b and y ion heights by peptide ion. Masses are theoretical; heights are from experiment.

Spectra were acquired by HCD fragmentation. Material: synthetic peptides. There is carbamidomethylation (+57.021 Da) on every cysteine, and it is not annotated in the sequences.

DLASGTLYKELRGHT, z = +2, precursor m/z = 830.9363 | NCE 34
229.118 100 b(2)
257.124 6 y(2)
300.155 40 b(3)
314.146 7 y(3)
387.187 8 b(4)
420.738 3 y(7)++
444.209 4 b(5)
470.247 13 y(4)
502.270 7 y(8)++
545.257 11 b(6)
558.812 8 y(9)++
583.331 29 y(5)
609.336 7 y(10)++
637.846 12 y(11)++
658.341 4 b(7)
674.367 2 b(12)++
681.362 26 y(12)++
712.374 36 y(6)
716.881 28 y(13)++
771.407 13 b(14)++
773.423 9 y(14)++
821.404 2 b(8)
840.469 43 y(7)
1003.532 49 y(8)
1078.542 3 b(10)
1116.616 21 y(9)
1217.664 9 y(10)
1274.685 17 y(11)
1347.727 1 b(12)
1361.717 15 y(12)
1432.754 4 y(13)

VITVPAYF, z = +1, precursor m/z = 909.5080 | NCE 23
213.160 1 b(2)
314.207 6 b(3)
329.150 5 y(2)
413.276 7 b(4)
497.239 100 y(4)
581.366 3 b(6)
596.308 4 y(5)
697.356 3 y(6)
744.429 3 b(7)

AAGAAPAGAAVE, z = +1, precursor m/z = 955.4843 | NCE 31
200.103 11 b(3)
247.129 3 y(2)
271.140 31 b(4)
342.177 25 b(5)
439.230 23 b(6)
446.225 3 y(5)
510.267 15 b(7)
567.289 29 b(8)
614.314 100 y(7)
638.326 34 b(9)
685.352 13 y(8)
709.363 25 b(10)
808.431 8 b(11)

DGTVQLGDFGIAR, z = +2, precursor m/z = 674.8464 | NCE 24
175.119 3 y(1)
246.156 10 y(2)
274.103 37 b(3)
359.240 2 y(3)
373.172 16 b(4)
416.262 9 y(4)
488.764 9 y(9)++
501.230 14 b(5)
538.298 10 y(10)++
563.330 17 y(5)
588.822 2 y(11)++
614.314 17 b(6)
617.333 2 y(12)++
671.336 1 b(7)
678.357 10 y(6)
735.378 100 y(7)
786.363 1 b(8)
848.462 61 y(8)
976.521 64 y(9)
1075.589 9 y(10)

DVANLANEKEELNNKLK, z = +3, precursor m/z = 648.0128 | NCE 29
147.113 3 y(1)
215.103 36 b(2)
260.197 5 y(2)
286.140 6 b(3)
388.292 1 y(3)
400.183 5 b(4)
502.335 2 y(4)
513.267 3 b(5)
558.325 2 y(9)++
616.378 4 y(5)
622.846 3 y(10)++
679.867 11 y(11)++
715.386 36 y(12)++
729.462 3 y(6)
771.928 24 y(13)++
828.949 37 y(14)++
858.504 4 y(7)
864.468 100 y(15)++
987.547 5 y(8)
1115.642 2 y(9)

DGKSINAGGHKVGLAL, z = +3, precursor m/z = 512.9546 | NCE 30
132.102 100 y(1)
173.056 4 b(2)
203.139 61 y(2)
301.151 12 b(3)
308.158 13 b(6)++
343.677 8 b(7)++
369.237 15 y(7)++
388.183 16 b(4)
397.748 12 y(8)++
426.259 15 y(9)++
461.777 12 y(10)++
501.267 22 b(5)
518.799 23 y(11)++
533.275 10 b(11)++
575.341 11 y(12)++
582.810 8 b(12)++
600.408 15 y(6)
611.320 16 b(13)++
615.310 20 b(6)
618.857 54 y(13)++
667.862 56 b(14)++
682.904 8 y(14)++
686.347 6 b(7)
703.381 63 b(15)++
711.415 4 y(15)++
737.467 4 y(7)
794.488 8 y(8)
800.390 7 b(9)
851.510 10 y(9)
922.547 6 y(10)
937.449 4 b(10)
1036.590 5 y(11)

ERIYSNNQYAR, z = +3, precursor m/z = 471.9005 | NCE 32
175.119 52 y(1)
246.156 100 y(2)
286.151 23 b(2)
399.235 27 b(3)
409.219 96 y(3)
537.278 29 y(4)
562.298 32 b(4)
649.330 23 b(5)
651.321 22 y(5)
763.373 30 b(6)
877.416 11 b(7)